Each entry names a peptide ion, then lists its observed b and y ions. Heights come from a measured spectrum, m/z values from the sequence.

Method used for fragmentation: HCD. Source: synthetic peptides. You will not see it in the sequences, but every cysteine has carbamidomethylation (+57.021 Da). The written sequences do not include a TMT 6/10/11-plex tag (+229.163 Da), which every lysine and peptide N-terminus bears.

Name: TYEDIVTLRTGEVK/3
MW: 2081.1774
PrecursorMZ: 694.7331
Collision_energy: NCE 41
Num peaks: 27
331.218 28 b1
376.276 63 y1
459.782 3 y6^2+
475.344 32 y2
494.281 13 b2
516.324 6 y7^2+
566.848 3 y8^2+
604.387 7 y3
616.382 5 y9^2+
623.324 16 b3
660.872 6 b9^2+
661.408 26 y4
672.924 45 y10^2+
730.438 8 y11^2+
738.351 100 b4
762.456 31 y5
794.959 5 y12^2+
804.428 8 b12^2+
851.435 35 b5
853.962 2 b13^2+
876.491 10 y13^2+
950.503 15 b6
1031.641 1 y7
1051.551 6 b7
1132.689 2 y8
1164.635 1 b8
1231.757 4 y9

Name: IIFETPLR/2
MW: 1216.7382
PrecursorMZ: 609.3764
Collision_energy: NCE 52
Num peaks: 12
175.119 96 y1
288.203 3 y2
343.254 100 b1
385.256 23 y3
456.338 82 b2
486.303 14 y4
603.407 40 b3
615.346 2 y5
732.449 26 b4
762.414 3 y6
833.497 2 b5
875.499 4 y7

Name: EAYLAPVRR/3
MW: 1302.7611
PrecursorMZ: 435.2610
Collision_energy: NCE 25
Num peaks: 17
175.119 37 y1
264.174 73 y4^2+
299.693 27 y5^2+
331.220 5 y2
356.235 3 y6^2+
359.213 6 b1
430.250 26 b2
437.767 2 y7^2+
473.285 16 y8^2+
527.341 73 y4
565.332 39 b8^2+
593.313 100 b3
598.378 17 y5
706.397 73 b4
711.462 3 y6
777.434 38 b5
973.556 1 b7